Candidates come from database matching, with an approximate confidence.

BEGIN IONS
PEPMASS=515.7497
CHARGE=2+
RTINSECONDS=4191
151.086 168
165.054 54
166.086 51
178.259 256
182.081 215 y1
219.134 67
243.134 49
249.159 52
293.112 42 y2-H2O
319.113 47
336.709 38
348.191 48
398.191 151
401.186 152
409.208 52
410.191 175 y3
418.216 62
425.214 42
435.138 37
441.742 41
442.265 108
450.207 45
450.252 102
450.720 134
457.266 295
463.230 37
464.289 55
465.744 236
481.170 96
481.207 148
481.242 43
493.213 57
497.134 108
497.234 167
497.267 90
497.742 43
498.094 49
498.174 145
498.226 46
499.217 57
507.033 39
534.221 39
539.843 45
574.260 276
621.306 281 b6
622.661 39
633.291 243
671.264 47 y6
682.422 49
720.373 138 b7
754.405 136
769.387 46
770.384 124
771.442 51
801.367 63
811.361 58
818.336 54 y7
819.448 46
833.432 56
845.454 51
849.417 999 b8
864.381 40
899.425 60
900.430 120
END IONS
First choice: LVFGGM[+15.9949]VEY
Posterior probability: 99%
Alternatives: none
PTMs: oxidation on M6
Matched intensity: 28%
Measured neutral mass: 1029.485 Da
Order taken from the database: L1-V2, G4-M6

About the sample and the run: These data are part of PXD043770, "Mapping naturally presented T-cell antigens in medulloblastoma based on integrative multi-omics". The sample under study is from Homo sapiens. Immunopeptidomics atlas of medulloblastoma: HLA class I and class II peptides were immunoprecipitated from tumors of patients and sequenced by LC-MS/MS to find tumor-associated antigens, compared against a benign immunopeptidome database and integrated with transcriptomic and epigenetic data. Each tumor gives HLA class I and, for some, class II eluates, often with repeated injections. The sample: material: brain tumor tissue; clinical group: medulloblastoma; extract: HLA class I immunoprecipitation (W6/32). Undigested sample; no protease applied. MS2 spectra: CID, acquired on Orbitrap Fusion Lumos.